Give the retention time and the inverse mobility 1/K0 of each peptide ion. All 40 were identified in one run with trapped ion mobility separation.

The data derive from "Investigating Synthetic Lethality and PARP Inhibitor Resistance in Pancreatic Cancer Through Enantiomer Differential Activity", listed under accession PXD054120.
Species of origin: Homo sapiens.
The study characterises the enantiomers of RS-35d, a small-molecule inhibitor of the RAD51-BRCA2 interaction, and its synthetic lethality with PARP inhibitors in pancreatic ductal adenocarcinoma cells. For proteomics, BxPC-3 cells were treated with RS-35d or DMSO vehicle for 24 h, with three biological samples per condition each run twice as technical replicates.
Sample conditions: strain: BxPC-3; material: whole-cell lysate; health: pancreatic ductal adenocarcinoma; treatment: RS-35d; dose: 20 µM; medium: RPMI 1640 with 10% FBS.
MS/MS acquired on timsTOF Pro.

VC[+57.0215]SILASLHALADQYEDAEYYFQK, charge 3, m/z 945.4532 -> 1/K0 1.041, RT 57.6 min
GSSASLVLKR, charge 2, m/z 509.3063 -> 1/K0 0.869, RT 16.6 min
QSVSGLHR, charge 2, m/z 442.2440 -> 1/K0 0.795, RT 7.8 min
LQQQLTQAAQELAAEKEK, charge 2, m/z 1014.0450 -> 1/K0 1.267, RT 31.3 min
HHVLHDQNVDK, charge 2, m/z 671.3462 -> 1/K0 0.946, RT 7.3 min
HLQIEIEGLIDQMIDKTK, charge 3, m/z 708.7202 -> 1/K0 1.015, RT 51.4 min
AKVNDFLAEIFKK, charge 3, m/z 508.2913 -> 1/K0 0.783, RT 41.9 min
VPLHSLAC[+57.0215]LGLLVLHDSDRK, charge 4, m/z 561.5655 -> 1/K0 0.833, RT 42.5 min
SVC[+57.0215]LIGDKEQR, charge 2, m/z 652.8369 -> 1/K0 0.996, RT 18.3 min
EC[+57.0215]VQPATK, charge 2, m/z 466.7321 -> 1/K0 0.801, RT 10.4 min
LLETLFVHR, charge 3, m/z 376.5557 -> 1/K0 0.733, RT 35.0 min
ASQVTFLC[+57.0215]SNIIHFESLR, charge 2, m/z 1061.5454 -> 1/K0 1.288, RT 46.4 min
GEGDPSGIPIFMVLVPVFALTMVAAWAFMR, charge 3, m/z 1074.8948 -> 1/K0 1.292, RT 59.0 min
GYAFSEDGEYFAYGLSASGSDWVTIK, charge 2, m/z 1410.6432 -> 1/K0 1.380, RT 58.6 min
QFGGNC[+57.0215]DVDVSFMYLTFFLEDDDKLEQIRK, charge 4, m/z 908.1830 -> 1/K0 1.077, RT 58.7 min
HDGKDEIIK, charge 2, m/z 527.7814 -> 1/K0 0.846, RT 8.2 min
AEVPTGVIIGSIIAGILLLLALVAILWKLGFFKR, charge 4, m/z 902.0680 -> 1/K0 1.140, RT 59.0 min
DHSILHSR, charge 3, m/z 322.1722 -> 1/K0 0.683, RT 7.8 min
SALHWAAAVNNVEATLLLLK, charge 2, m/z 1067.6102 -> 1/K0 1.248, RT 55.5 min
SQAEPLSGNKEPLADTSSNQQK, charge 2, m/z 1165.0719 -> 1/K0 1.201, RT 20.6 min
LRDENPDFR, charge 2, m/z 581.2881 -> 1/K0 0.912, RT 16.3 min
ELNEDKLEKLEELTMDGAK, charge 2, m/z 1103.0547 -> 1/K0 1.211, RT 38.4 min
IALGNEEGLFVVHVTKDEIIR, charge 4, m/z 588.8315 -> 1/K0 0.879, RT 42.6 min
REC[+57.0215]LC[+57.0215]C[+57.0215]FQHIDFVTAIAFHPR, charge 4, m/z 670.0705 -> 1/K0 0.918, RT 41.5 min
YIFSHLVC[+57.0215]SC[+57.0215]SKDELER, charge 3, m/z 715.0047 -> 1/K0 0.970, RT 31.4 min
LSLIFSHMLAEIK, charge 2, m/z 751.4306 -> 1/K0 1.103, RT 49.3 min
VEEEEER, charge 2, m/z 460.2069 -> 1/K0 0.807, RT 10.5 min
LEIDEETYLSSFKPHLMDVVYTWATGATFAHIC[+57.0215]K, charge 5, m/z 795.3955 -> 1/K0 1.073, RT 58.3 min
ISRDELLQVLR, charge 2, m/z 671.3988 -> 1/K0 0.984, RT 36.7 min
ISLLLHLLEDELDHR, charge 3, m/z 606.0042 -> 1/K0 0.863, RT 51.7 min
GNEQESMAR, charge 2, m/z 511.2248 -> 1/K0 0.821, RT 7.8 min
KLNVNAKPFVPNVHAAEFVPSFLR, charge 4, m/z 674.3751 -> 1/K0 0.985, RT 45.8 min
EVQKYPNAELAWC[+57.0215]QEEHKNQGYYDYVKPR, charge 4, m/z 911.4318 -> 1/K0 1.080, RT 30.2 min
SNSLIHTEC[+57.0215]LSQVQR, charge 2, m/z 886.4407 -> 1/K0 1.093, RT 25.9 min
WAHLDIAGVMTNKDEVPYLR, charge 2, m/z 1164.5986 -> 1/K0 1.274, RT 42.6 min
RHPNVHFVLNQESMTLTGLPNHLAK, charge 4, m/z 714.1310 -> 1/K0 1.001, RT 34.3 min
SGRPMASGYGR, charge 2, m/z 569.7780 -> 1/K0 0.879, RT 12.0 min
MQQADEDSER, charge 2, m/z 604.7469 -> 1/K0 0.904, RT 7.7 min
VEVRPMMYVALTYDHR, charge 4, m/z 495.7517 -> 1/K0 0.814, RT 36.8 min
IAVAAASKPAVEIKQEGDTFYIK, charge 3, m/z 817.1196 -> 1/K0 1.088, RT 33.5 min